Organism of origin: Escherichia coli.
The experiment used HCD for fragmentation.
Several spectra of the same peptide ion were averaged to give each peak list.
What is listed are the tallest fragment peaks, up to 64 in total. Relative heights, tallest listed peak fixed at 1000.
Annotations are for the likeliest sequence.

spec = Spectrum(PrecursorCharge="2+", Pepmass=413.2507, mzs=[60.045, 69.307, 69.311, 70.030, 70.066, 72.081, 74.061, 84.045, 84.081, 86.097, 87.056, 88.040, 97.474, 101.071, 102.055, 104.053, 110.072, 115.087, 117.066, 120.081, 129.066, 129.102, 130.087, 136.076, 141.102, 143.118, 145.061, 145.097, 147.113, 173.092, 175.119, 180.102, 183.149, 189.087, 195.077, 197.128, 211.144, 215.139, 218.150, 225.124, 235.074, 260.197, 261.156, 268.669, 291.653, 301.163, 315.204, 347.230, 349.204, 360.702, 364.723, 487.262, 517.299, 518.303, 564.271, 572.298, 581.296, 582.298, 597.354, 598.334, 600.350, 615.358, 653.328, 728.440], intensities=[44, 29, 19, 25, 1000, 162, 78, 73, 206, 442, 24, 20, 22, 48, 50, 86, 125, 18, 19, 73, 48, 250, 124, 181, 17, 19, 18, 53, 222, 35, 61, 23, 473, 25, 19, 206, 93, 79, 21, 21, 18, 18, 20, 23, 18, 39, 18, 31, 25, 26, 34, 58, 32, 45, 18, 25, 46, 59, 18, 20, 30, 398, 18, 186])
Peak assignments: 147.113 (y(1)); 218.150 (y(2)); 315.204 (y(3)); 615.358 (y(6)); 728.440 (y(7)); 364.723 (y(7) 2+); 211.144 (b(2)); 129.102 (y(1)-H2O); 130.087 (y(1)-NH3); 598.334 (y(6)-NH3); 183.149 (a(2)); 117.066 (int. GS-CO); 145.061 (int. GS); 301.163 (int. GSR); 60.045 (S immonium); 70.066 (P immonium); 84.081 (K-NH3 immonium); 86.097 (L/I immonium)
Match: PLGSRPAK (confident)
PTMs: none
Molecular formula: C36H64N12O10
Intensity explained: 62%
Bond coverage: 5 of 7
Protein match: Phosphoenolpyruvate carboxylase (ppc, P00864)
Species: Escherichia coli
Order taken from the database: G3-R5